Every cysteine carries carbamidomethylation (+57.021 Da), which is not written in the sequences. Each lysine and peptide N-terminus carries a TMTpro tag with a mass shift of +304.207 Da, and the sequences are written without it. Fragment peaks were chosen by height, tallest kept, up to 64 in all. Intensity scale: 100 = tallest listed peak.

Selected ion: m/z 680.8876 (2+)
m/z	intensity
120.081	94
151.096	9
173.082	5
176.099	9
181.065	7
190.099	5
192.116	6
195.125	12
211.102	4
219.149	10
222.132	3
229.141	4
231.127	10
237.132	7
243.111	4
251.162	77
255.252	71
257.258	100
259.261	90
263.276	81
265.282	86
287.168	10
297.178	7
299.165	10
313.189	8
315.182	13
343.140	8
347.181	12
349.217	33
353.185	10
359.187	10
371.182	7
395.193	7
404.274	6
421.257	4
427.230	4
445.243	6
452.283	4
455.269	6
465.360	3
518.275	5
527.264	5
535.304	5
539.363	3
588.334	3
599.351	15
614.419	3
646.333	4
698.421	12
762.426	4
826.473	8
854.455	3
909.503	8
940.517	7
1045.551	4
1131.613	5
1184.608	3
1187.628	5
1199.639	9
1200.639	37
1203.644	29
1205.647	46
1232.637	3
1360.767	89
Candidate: FFVQNVFR
ID confidence: 90%
Other contenders: none
Formula: C60[13C]7H98N14[15N]2O14; Calculated monoisotopic mass: 1359.7624 Da; Error: -1.3 ppm; Share of listed intensity explained: 22%; Backbone bonds with an ion: 5 of 7; Precursor neutral mass: 1359.761 Da; Order not fixed by the main ion series: V6-R8
Peak assignments: 120.08 imm. F, 1360.77 precursor, 599.35 b2, 698.42 b3, 909.50 y7, 826.47 b4, 940.52 b5, 535.30 y4, 518.28 y4-NH3, 452.28 b1, 762.43 y6, 421.26 y3, 646.33 y5-NH3

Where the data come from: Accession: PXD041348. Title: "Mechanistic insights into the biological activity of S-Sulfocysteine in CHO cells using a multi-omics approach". The sample material stems from Cricetulus griseus. The sample: run type: fraction series; strain: CHO-K1 GS; material: cells; extract: tryptic peptides, high pH reversed-phase fraction; fraction: fraction 4. The digesting enzyme was trypsin. Instrument of acquisition: timsTOF Pro.